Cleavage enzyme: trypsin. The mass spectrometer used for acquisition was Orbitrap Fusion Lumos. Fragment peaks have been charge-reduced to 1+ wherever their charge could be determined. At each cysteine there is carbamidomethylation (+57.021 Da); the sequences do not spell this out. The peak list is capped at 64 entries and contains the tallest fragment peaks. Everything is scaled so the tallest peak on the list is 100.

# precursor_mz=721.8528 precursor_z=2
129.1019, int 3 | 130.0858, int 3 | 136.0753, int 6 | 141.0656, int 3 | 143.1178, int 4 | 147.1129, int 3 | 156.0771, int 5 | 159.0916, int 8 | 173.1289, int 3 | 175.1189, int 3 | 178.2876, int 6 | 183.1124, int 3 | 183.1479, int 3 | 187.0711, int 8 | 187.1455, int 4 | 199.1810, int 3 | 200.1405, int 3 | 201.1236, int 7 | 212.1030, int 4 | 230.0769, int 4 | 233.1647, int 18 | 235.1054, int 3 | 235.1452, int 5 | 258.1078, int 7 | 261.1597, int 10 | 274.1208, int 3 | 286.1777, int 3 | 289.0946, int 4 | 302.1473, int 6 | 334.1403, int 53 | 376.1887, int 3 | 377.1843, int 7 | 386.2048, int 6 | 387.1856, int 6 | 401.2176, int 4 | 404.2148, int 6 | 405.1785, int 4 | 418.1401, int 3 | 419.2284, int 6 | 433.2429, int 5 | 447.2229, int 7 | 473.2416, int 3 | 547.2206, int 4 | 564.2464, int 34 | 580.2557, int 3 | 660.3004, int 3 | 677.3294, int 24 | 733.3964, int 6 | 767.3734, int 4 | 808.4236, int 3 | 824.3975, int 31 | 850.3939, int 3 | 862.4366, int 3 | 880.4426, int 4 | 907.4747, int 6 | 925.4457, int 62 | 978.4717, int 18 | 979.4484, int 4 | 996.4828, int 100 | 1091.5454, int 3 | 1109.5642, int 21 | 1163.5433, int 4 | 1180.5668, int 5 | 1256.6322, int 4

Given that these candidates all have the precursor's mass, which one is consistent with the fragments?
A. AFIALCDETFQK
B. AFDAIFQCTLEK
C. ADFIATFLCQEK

C, which is ADFIATFLCQEK. b and y ions that find a matching peak: 1 for A, 5 for B and 12 for C.

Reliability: 99%
Ions assigned:
  147.1129 y1
  404.2148 y3
  564.2464 y4
  677.3294 y5
  824.3975 y6
  925.4457 y7
  996.4828 y8
  1109.5642 y9
  1256.6322 y10
  187.0711 b2
  334.1403 b3
  447.2229 b4
  129.1019 y1-H2O
  130.0858 y1-NH3
  386.2048 y3-H2O
  387.1856 y3-NH3
  547.2206 y4-NH3
  660.3004 y5-NH3
  978.4717 y8-H2O
  979.4484 y8-NH3
  419.2284 a4
  233.1647 internal FI-CO
  258.1078 internal QE
  261.1597 internal FI
  274.1208 internal LC
  286.1777 internal IAT
  289.0946 internal CQ
  376.1887 internal DFI
  418.1401 internal CQE
  433.2429 internal FIAT